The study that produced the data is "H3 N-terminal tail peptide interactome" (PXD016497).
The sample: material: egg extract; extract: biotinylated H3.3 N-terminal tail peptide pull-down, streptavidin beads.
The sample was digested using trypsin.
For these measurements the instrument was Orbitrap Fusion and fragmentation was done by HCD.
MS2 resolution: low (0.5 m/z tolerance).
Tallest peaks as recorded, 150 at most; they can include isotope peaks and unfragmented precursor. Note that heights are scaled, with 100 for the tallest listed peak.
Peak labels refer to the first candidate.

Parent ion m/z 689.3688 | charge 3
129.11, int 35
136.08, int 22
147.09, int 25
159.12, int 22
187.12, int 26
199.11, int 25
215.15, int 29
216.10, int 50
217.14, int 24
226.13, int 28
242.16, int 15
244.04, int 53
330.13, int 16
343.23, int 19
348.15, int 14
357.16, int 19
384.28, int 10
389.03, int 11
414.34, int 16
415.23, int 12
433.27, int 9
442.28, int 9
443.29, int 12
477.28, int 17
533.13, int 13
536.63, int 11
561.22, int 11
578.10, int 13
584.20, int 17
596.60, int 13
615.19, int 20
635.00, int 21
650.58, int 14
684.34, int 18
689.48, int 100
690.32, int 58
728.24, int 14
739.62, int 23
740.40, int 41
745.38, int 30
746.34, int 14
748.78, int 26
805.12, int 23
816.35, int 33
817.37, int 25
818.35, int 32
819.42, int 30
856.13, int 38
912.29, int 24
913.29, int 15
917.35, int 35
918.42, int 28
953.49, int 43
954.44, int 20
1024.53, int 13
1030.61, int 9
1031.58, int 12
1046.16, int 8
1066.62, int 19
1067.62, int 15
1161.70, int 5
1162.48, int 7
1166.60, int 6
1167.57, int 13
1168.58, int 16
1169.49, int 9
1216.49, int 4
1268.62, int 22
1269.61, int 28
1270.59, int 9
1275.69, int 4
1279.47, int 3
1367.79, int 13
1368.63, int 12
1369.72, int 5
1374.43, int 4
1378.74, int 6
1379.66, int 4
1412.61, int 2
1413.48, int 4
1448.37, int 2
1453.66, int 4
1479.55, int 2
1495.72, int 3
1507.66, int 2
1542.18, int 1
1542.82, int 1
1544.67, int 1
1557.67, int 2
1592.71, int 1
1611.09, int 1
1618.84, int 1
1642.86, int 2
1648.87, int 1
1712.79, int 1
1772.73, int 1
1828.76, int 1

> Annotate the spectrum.
561.22 y4, 745.38 y6 +AL, 816.35 y7 +A, 953.49 y8 +H, 477.28 y8^2, 1066.62 y9 +L, 1167.57 y10 +T, 584.20 y10^2, 1268.62 y11 +T, 635.00 y11^2, 1367.79 y12 +V, 684.34 y12^2, 1495.72 y13 +Q, 748.78 y13^2, 805.12 y14^2 +L, 912.29 y16^2 +LT, 244.04 b2 +NE, 357.16 b3 +L, 818.35 b15^2, 728.24 y6-NH3, 216.10 a2, 746.34 y6+i, 954.44 y8+i, 1067.62 y9+i, 1368.63 y12+i

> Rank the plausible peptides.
{"NELTLQVTTLHAALEQER": "very strong"}

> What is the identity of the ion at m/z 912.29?
Ion: y16^2. m/z: 912.29. Corresponds to the last 16 residues (LTLQVTTLHAALEQER), charge 2+.

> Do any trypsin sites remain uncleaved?
No, none.

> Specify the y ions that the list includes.
y4, y6, y7, y8, y9, y10, y11, y12, y13, y14 and y16.

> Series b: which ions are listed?
b2, b3 and b15.